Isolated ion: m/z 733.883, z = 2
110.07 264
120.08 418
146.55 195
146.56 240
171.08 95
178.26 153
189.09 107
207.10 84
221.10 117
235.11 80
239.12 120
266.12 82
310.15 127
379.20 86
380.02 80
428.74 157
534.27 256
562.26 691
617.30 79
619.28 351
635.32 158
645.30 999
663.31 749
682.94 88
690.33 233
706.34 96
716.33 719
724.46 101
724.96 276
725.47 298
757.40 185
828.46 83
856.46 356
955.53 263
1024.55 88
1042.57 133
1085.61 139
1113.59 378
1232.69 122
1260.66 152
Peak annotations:
  120.08 immonium F
  189.09 y2-H2O
  207.10 y2
  379.20 b7++
  428.74 b8++
  757.40 b7
  828.46 a8
  856.46 b8
  955.53 b9
  1024.55 b10-H2O
  1042.57 b10
  1085.61 a11
  1113.59 b11
  1260.66 b12
Interpretation: RLSNTQGVVSAFST, probability 90%
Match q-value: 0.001; Protein match: ATP synthase peripheral stalk subunit OSCP, mitochondrial (ATP5PO, P48047); Protein's organism: Homo sapiens; Observed mass: 1465.751 Da

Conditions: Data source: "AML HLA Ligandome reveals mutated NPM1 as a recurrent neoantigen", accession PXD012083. Species of origin: Homo sapiens. Recorded for this sample: clinical group: acute myeloid leukemia; extract: HLA-bound peptides (immunoprecipitation). The analysis was done without digesting the sample with a protease. Frag. method: HCD.